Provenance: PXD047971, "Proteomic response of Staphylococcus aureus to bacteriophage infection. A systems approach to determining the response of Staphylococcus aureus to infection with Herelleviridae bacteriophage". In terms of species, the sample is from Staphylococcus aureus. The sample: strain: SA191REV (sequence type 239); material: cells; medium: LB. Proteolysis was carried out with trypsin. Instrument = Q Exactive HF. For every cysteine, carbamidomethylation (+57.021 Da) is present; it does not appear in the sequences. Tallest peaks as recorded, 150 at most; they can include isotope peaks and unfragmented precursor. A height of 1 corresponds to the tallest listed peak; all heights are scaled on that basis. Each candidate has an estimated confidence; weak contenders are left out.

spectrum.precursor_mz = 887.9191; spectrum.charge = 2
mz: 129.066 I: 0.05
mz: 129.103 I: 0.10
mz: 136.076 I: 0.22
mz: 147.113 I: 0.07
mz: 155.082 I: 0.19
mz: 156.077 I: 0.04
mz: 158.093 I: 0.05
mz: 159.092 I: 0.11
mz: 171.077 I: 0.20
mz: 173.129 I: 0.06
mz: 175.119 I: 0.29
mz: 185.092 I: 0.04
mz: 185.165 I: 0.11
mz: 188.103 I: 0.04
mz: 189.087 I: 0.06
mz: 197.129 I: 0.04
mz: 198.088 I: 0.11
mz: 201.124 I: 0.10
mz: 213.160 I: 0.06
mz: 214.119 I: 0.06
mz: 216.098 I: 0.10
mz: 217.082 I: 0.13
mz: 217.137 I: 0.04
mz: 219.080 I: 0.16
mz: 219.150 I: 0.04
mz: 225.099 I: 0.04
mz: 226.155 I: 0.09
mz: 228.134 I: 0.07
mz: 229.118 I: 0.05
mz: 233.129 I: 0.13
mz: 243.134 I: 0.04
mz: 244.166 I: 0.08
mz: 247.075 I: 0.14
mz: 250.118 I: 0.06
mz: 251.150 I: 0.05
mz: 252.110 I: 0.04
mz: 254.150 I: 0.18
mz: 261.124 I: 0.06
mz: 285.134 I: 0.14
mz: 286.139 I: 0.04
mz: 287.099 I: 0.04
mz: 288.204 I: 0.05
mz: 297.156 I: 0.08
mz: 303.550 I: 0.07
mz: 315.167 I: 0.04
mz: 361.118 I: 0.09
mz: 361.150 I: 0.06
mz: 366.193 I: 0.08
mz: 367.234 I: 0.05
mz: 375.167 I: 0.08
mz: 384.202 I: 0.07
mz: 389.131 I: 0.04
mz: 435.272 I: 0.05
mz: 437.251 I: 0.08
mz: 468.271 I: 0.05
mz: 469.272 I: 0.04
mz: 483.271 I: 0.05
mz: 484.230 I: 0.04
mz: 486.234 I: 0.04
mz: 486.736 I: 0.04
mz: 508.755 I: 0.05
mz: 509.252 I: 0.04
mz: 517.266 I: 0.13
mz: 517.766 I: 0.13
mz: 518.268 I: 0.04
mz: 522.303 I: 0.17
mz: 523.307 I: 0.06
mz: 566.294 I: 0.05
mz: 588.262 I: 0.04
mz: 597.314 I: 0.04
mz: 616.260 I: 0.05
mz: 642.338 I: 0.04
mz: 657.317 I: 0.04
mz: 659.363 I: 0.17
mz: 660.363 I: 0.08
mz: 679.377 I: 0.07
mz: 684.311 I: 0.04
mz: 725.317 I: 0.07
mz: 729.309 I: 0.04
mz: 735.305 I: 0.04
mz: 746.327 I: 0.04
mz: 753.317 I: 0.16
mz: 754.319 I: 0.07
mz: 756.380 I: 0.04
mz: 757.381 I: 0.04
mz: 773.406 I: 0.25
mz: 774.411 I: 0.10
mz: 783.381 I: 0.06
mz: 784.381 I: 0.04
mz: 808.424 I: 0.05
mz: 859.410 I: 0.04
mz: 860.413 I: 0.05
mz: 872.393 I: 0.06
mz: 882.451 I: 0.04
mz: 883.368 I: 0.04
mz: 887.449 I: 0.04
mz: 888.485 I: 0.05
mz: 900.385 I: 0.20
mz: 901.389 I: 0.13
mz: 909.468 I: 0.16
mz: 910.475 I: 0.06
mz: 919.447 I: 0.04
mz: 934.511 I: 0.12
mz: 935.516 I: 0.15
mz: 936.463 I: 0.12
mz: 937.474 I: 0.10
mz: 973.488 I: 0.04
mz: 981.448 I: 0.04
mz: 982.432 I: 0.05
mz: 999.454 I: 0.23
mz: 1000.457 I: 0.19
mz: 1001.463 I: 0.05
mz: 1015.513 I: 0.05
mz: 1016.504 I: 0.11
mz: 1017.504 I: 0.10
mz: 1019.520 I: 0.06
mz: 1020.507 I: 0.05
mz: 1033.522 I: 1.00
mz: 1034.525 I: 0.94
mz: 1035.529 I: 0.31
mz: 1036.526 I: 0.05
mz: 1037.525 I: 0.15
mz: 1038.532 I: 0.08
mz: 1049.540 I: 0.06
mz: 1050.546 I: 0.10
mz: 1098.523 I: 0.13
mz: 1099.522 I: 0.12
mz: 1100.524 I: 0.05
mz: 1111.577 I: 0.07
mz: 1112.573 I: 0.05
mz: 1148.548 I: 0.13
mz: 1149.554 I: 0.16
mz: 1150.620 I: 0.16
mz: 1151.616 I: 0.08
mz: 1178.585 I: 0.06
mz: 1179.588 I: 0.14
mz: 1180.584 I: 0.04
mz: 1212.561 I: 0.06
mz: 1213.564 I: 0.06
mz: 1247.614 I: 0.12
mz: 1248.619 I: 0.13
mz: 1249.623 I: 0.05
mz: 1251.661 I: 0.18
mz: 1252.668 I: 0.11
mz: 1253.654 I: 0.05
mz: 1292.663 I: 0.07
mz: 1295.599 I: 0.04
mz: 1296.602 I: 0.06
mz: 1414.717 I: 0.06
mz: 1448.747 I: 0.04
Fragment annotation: 136.076 imm(Y); 158.093 y(1)-NH3; 175.119 y(1); 219.080 a(2); 247.075 b(2); 361.118 b(3); 437.251 y(3); 566.294 y(4); 679.377 y(5); 756.380 y(12)-NH3++; 808.424 y(6); 909.468 y(7); 910.475 y(7) M+1; 1019.520 y(8)-H2O; 1020.507 y(8)-NH3; 1037.525 y(8); 1038.532 y(8) M+1; 1150.620 y(9); 1151.616 y(9) M+1; 1251.661 y(10); 1252.668 y(10) M+1; 1414.717 y(11)
Match: DMNYTLQTEIEYVR
Confidence in the match: very high, 99%
Lower-ranked matches: none found
Mods: none; Bond coverage: 11 of 13; Protein: Septation ring formation regulator EzrA (ezrA, P64002); Residues: 324-337; Taxon: Staphylococcus aureus; Measured neutral mass: 1773.824 Da; Residues the ladder does not order: D1-M2, Y12-V13